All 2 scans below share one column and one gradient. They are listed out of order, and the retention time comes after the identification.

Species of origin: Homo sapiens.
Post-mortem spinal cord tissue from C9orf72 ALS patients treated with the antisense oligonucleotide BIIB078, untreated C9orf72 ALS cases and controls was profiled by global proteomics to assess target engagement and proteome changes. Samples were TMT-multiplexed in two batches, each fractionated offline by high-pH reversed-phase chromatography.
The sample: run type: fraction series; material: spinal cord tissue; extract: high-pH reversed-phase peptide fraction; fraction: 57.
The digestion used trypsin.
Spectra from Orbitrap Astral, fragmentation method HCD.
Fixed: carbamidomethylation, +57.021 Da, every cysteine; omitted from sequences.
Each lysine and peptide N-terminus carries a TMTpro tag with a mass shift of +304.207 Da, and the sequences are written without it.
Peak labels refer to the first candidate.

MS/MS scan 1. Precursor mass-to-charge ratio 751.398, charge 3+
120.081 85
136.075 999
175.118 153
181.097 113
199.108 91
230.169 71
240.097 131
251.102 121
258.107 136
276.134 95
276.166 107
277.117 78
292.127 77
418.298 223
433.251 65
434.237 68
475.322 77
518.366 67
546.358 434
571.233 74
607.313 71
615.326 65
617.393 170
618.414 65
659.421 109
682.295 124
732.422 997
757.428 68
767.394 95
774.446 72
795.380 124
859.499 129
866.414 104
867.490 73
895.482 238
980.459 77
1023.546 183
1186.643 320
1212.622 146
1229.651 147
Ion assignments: y1 +R 175.118 | y2 +T 276.166 | y3 +R[+0.9840] 433.251 | y5 +IL 659.421 | y6 +D 774.446 | y10 1229.651 | y10 2+ 615.326 | b1 +I 418.298 | b2 +G 475.322 | b3 +A 546.358 | b4 +A 617.393 | b5 +D 732.422 | b6 +Y 895.482 | b7 +Q 1023.546 | y6-NH3 757.428 | y10-NH3 1212.622 | a3 518.366 | a6 867.490 | int(PT-H2O) 181.097 | int(PT) 199.108 | int(EQ-H2O) 240.097 | int(EQ) 258.107 | int(YQ) 292.127 | int(PTEQD) 571.233 | Y immonium 136.075
Leading candidate: IGAADYQPTEQDILR[+0.9840]TR, probability 0.90
Retention time: 8.0 min

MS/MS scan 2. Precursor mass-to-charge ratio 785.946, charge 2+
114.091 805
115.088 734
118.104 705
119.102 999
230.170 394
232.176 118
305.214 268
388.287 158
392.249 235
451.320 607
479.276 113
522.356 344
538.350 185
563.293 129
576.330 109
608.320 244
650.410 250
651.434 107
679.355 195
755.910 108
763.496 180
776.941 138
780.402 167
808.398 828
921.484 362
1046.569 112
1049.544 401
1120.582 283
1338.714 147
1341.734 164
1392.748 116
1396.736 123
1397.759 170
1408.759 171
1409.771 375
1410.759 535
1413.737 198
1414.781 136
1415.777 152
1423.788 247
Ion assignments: y1 +K 451.320 | y2 +A 522.356 | y3 +Q 650.410 | y4 +I 763.496 | b1 +S 392.249 | b2 +S 479.276 | b3 +E 608.320 | b4 +A 679.355 | b5 +E 808.398 | b6 +I 921.484 | b7 +Q 1049.544 | b8 +A 1120.582 | a5 780.402 | p-H2O 2+ 776.941 | tag ion 305.214
Leading candidate: SSEAEIQAK, probability 0.99
Retention time: 2.4 min